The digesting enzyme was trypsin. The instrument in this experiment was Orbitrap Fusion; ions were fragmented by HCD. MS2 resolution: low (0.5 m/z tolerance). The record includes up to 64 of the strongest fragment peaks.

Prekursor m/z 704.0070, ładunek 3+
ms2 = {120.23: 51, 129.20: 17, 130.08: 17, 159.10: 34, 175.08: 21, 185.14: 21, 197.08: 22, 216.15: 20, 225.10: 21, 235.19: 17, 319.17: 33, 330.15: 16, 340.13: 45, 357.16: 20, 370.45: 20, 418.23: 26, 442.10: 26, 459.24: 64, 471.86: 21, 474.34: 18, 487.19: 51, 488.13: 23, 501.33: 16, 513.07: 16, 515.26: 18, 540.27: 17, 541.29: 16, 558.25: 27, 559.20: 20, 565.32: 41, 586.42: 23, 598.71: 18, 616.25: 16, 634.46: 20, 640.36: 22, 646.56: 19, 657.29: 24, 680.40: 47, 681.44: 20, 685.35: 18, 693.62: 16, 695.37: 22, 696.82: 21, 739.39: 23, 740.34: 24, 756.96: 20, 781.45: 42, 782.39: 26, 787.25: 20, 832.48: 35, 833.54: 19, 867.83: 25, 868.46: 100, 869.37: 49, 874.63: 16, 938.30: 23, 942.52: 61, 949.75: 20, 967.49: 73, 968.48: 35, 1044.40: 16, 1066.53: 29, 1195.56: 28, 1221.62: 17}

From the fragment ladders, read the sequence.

At charge 3+, a precursor m/z of 704.0070 gives a neutral mass of 2108.999 Da.

y series, read from the C-terminus, starting from water plus a proton (19.018):
y1 175.08: +156.06 = R
y3 319.17: +144.09 = a gap that may be G + S (this step gives no order)
y4 418.23: +99.06 = V
y5 565.32: +147.09 = F
y6 680.40: +115.08 = D
y7 781.45: +101.05 = T
y8 868.46: +87.01 = S
y9 967.49: +99.03 = V
y10 1066.53: +99.04 = V
y11 1195.56: +129.03 = E
Last y -> MH+ (whole peptide): 914.45 = an open gap

With a proton (1.007) as the starting point, the b ladder from the N-terminus reads:
b2 225.10: +224.09 = a gap that may be H + S (this step gives no order)
b3 340.13: +115.03 = D
b4 487.19: +147.06 = F
b5 586.42: +99.23 = V
b7 787.25: +200.83 = a gap that may be N + S (this step gives no order)
b9 1044.40: +257.15 = a gap that may be A + W, or C(+57.02) + P, or E + K/Q, or R + T (this step gives no order)

Joining the ladders at b 787.25 and y 1195.56: 128.20 = K/Q

Partial sequence: {224.09}DFV{200.83}(K/Q)EVVSTDFV{144.09}R.

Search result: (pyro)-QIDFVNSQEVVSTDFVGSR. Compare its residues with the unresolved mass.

(pyro)-QI weighs 224.116, for the gap of 224.09.
NS weighs 201.075, for the gap of 200.83.
GS weighs 144.053, for the gap of 144.09.
Total: 2109.001 Da calculated, 2108.999 Da from the precursor.

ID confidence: 99%
Peak identities: {"175.08": "y1 +R", "319.17": "y3 +GS", "418.23": "y4 +V", "565.32": "y5 +F", "680.40": "y6 +D", "781.45": "y7 +T", "868.46": "y8 +S", "967.49": "y9 +V", "1066.53": "y10 +V", "1195.56": "y11 +E", "225.10": "b2 +(pyro)-QI", "340.13": "b3 +D", "487.19": "b4 +F", "586.42": "b5 +V", "787.25": "b7 +NS", "1044.40": "b9 +QE", "197.08": "a2", "459.24": "a4", "558.25": "a5", "120.23": "Imm-F", "488.13": "b4 13C", "681.44": "y6 13C", "782.39": "y7 13C", "869.37": "y8 13C"}